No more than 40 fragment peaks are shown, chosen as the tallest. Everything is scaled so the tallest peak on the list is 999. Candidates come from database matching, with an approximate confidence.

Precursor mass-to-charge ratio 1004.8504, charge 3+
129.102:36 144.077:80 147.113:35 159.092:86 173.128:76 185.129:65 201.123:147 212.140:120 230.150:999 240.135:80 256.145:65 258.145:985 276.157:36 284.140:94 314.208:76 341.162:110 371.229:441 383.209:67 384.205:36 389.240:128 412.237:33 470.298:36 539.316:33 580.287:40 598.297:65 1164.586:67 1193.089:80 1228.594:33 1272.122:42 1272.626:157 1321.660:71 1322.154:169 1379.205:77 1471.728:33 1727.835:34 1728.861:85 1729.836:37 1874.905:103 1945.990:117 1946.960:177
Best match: (+57.02)-SIIVSAGPWVAFEQSNFRGEMFILEK
Estimated probability: 0.35
Other contenders: n/a
Observed mass: 3011.529 Da
Matched peaks: 147.11 -> y1, 276.16 -> y2, 389.24 -> y3, 1727.84 -> y14, 1874.91 -> y15, 1164.59 -> y19(2+), 1193.09 -> y20(2+), 1272.12 -> y22(2+), 1321.66 -> y23(2+), 258.15 -> b2, 371.23 -> b3, 470.30 -> b4, 129.10 -> y1-H2O, 240.14 -> b2-H2O, 539.32 -> b5-H2O, 230.15 -> a2, 256.15 -> PW-CO internal, 284.14 -> PW internal, 341.16 -> GPW internal, 383.21 -> PWV internal, 159.09 -> imm W, 1322.15 -> y23(2+) M+1

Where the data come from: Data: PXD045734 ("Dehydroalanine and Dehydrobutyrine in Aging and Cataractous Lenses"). The sample analysed here came from Homo sapiens. Sample conditions: material: lens fiber cells; extract: urea-insoluble fraction; lens region: inner nucleus. The proteins were cleaved with trypsin. The spectra come from Q Exactive, and fragmentation was by HCD.